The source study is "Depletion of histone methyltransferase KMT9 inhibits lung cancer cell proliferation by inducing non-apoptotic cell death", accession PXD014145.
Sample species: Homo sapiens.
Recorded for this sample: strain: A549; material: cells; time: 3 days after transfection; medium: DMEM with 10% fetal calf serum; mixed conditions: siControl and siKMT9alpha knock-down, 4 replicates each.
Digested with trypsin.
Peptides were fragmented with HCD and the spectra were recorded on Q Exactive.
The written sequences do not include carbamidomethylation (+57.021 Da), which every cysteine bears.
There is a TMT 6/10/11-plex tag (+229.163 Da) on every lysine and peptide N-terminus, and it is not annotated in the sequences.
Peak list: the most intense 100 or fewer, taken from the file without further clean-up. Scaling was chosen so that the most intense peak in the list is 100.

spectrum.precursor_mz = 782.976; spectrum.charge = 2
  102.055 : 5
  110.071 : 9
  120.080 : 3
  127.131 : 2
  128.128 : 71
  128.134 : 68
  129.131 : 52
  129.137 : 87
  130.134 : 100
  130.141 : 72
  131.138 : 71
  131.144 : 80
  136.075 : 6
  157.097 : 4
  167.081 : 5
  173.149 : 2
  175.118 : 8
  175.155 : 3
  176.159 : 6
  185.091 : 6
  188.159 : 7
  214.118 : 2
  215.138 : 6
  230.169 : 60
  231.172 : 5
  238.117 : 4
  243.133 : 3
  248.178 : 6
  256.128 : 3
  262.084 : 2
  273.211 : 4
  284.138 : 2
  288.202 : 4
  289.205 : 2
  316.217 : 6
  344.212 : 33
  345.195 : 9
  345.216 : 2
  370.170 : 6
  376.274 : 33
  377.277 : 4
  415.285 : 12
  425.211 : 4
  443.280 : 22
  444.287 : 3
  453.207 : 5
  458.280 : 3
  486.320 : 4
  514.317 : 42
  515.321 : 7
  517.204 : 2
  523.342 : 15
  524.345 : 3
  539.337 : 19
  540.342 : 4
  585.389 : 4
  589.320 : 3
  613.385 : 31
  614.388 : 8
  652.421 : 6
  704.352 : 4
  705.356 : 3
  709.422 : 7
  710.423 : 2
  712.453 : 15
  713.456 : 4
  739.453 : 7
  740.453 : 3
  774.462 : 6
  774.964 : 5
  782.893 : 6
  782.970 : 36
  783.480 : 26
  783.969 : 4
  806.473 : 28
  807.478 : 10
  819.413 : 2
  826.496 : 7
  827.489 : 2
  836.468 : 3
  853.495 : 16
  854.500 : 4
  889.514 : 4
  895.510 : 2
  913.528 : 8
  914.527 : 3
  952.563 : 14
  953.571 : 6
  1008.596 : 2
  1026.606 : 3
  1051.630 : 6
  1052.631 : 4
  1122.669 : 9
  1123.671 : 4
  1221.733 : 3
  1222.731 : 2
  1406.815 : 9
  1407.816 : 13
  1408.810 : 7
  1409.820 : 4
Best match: NVAVVNSLYK (99%)
Modifications: only the fixed ones; Monoisotopic mass: 1563.9390 Da; Explained intensity: 80%; Precursor neutral mass: 1563.937 Da
Annotation: reporter (130.134), reporter (129.137), reporter (131.144), reporter (130.141), reporter (131.138), reporter (128.128), reporter (128.134), intact tag (230.169), reporter (129.131), b3 (514.317), prec^2+ (782.970), y1 (376.274), b1 (344.212), b4 (613.385), b2 (443.280), y2 (539.337), y5 (853.495), b5 (712.453), y6 (952.563), a2 (415.285), y8 (1122.669), b7 (913.528), b4 iso1 (614.388), b6 (826.496), b3 iso1 (515.321), y4 (739.453), y6 iso1 (953.571), y7 (1051.630), a1 (316.217), y3 (652.421), prec-NH3^2+ (774.462), imm. Y (136.075), intact tag iso1 (231.172), prec-NH3^2+ iso1 (774.964), y5 iso1 (854.500), y1 iso1 (377.277), a4 (585.389), b5 iso1 (713.456), y8 iso1 (1123.671), y7 iso1 (1052.631), y2 iso1 (540.342), a3 (486.320), b2 iso1 (444.287), b8 (1026.606), y4 iso1 (740.453), y9 (1221.733), y5-NH3 (836.468), b7 iso1 (914.527), b7-H2O (895.510), VN internal (214.118), b8-H2O (1008.596), reporter (127.131), b1 iso1 (345.216), y9 iso1 (1222.731)